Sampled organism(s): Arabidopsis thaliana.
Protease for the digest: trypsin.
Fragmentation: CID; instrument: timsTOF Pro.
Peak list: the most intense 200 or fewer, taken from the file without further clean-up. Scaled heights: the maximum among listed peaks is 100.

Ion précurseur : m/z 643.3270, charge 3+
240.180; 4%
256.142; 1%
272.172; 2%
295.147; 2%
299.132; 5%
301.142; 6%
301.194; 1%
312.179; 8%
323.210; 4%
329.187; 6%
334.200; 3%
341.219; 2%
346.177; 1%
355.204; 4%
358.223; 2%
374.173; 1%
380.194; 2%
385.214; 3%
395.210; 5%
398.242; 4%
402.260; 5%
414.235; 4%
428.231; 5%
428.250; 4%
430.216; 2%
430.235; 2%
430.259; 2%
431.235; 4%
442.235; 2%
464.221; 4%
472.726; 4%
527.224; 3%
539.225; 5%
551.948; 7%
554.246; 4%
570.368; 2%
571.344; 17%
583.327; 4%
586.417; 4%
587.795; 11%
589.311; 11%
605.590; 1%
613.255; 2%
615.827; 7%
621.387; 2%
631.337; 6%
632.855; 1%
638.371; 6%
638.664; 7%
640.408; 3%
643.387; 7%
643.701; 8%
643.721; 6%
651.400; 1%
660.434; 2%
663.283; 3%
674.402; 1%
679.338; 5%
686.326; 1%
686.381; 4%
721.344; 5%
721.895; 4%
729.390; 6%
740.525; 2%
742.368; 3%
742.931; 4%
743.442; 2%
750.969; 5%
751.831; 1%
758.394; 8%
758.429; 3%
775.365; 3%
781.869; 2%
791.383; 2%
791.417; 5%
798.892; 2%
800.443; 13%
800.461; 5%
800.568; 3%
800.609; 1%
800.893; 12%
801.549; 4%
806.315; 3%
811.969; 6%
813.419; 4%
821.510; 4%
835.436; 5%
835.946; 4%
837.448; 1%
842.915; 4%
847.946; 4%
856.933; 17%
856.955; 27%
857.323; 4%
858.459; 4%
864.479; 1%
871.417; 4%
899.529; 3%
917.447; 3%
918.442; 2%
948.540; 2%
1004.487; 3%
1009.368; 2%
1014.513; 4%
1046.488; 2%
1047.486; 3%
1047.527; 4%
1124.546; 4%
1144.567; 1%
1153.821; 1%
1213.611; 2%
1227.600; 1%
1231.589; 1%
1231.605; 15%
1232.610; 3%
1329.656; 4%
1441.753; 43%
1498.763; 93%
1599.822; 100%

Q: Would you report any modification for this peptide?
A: Yes. The peptide carries the following: carbamidomethylation on C12.

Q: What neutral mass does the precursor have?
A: 1926.959 Da, i.e. (m/z − 1.00728) × 3.

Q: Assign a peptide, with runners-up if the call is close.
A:
  GSAITGPIGKEC(cam)ADLWPR	99%

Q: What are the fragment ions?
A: 272.172: y2, 301.194: a4, 329.187: b4, 430.235: b5, 571.344: y4, 587.795: y9(2+), 679.338: b14(2+), 686.381: y5, 791.417: y14-18(2+), 847.946: y15-18(2+), 856.955: y15(2+), 917.447: y7, 1046.488: y8, 1047.486: y8 isotope, 1213.611: y10-18, 1231.605: y10, 1232.610: y10 isotope, 1441.753: y12, 1498.763: y13, 1599.822: y14

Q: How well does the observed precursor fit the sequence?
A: -1.6 ppm, based on a calculated m/z of 643.3280.

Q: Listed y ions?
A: y2, y4, y5, y7, y8, y9, y10, y12, y13, y14 and y15.